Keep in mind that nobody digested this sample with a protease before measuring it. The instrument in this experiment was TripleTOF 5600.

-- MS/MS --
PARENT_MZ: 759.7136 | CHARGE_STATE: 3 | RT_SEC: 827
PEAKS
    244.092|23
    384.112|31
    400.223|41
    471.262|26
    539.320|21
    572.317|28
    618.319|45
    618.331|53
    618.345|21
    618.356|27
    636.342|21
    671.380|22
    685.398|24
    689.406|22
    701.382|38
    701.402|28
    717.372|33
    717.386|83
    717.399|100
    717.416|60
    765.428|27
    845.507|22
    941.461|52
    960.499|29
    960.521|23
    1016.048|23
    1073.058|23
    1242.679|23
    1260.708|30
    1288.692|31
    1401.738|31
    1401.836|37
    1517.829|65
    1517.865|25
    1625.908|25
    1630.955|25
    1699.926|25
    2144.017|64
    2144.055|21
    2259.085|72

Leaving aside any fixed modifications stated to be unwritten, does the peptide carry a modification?
None.

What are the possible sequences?
KGDVAFVKDQTVIQNTDGNNN [near certain]

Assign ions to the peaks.
717.399 = b7, 618.319 = b6, 400.223 = b4, 701.382 = b13²⁺, 1401.738 = b13, 1288.692 = b12, 1260.708 = a12, 765.428 = b14²⁺, 471.262 = b5, 1625.908 = b15-H2O, 1073.058 = b20²⁺, 1016.048 = b19²⁺, 960.521 = b9, 845.507 = b8, 689.406 = a7, 636.342 = b12-NH3²⁺

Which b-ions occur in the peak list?
b4, b5, b6, b7, b8, b9, b12, b13, b14, b19 and b20.